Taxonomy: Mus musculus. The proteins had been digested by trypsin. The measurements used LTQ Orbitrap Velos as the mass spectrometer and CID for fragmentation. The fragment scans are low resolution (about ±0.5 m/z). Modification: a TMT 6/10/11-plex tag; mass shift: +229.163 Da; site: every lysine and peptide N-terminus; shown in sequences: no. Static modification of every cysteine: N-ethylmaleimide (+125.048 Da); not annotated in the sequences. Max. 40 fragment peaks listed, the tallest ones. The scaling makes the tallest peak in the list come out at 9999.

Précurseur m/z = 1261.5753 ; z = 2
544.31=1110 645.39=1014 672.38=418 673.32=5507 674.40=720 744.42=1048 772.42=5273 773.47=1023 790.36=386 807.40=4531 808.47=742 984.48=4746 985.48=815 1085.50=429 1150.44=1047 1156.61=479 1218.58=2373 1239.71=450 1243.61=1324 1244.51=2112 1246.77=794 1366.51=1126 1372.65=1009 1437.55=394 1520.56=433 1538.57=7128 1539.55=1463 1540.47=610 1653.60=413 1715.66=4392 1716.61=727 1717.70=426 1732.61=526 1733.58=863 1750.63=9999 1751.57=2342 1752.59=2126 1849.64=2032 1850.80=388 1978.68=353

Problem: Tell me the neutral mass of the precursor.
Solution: Applying (m/z − 1.00728) × 2 yields 2521.136 Da.

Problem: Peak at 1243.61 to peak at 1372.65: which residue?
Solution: With a residue mass of 129.04, glutamate (E) matches the gap of 129.04.

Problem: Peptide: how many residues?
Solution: 20 residues long.

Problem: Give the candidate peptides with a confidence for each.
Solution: QWEVPDTASECDSLNSSSGR (prob. 0.99)

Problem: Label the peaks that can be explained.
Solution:
* 544.31 = b2
* 645.39 = a3
* 673.32 = b3
* 674.40 = b3 13C
* 744.42 = a4
* 772.42 = b4
* 773.47 = b4 13C
* 790.36 = y8-NH3
* 807.40 = y8
* 808.47 = y8 13C
* 984.48 = b6
* 985.48 = b6 13C
* 1085.50 = b7
* 1150.44 = y10
* 1156.61 = b8
* 1243.61 = b9
* 1366.51 = y12
* 1372.65 = b10
* 1437.55 = y13
* 1520.56 = y14-H2O
* 1538.57 = y14
* 1539.55 = y14 13C
* 1653.60 = y15
* 1715.66 = b12
* 1716.61 = b12 13C
* 1732.61 = y16-H2O
* 1733.58 = y16-NH3
* 1750.63 = y16
* 1751.57 = y16 13C
* 1849.64 = y17
* 1850.80 = y17 13C
* 1978.68 = y18

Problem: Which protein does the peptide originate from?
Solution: Stromal interaction molecule 2 (Stim2, P83093), residues 587 to 606.

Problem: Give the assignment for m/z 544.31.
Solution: That peak, m/z 544.31, is b2: the first 2 residues (QW), charge 1+.

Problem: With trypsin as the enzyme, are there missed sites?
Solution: None were missed.